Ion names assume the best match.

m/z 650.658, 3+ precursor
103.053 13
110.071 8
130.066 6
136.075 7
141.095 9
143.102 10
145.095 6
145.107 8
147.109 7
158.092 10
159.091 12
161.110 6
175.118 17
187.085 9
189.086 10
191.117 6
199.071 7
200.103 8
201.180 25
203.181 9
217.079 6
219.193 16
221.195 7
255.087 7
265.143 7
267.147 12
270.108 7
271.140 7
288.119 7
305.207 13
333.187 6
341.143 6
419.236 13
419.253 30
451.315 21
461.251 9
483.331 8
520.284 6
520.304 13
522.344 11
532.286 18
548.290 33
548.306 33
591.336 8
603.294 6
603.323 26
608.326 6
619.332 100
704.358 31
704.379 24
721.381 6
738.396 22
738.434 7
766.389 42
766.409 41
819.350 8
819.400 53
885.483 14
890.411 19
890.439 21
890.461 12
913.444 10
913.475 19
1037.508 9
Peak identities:
  175.118 y1
  333.187 y3
  461.251 y4
  532.286 y5
  603.323 y6
  704.358 y7
  819.400 y8
  890.439 y9
  1037.508 y10
  419.253 b1
  548.306 b2
  619.332 b3
  766.409 b4
  913.475 b5
  158.092 y1-17
  520.304 a2
  591.336 a3
  885.483 a5
  200.103 AQ internal
  270.108 AN(deam)T-18 internal
  271.140 AAQ internal
  288.119 AN(deam)T internal
Proposed peptide: (itraq8)-NEAFFFAN(deam)TAAQASR
Certainty: almost certain
Chemical formula: C80[13C]7H128N23[15N]O27; Theoretical neutral mass: 1948.9586 Da; Intensity explained: 50%; Backbone bonds with an ion: 13 of 14; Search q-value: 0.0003; From protein: 5-methyltetrahydropteroyltriglutamate--homocysteine S-methyltransferase (Ahy_B06g084100, A0A444YR86); Location: 411-425; Organism: Arachis hypogaea; Stretches of unproven order: A13-S14

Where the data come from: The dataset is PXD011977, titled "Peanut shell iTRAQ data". The sample material stems from Arachis hypogaea. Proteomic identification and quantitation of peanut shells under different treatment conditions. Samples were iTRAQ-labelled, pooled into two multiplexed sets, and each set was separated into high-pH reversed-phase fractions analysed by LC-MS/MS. Experimental condition: run type: fraction series; material: shell; extract: high-pH reversed-phase peptide fraction; itraq channels: mixed treatment conditions. The peptides come from proteins digested with trypsin. The measurements were made on TripleTOF 5600.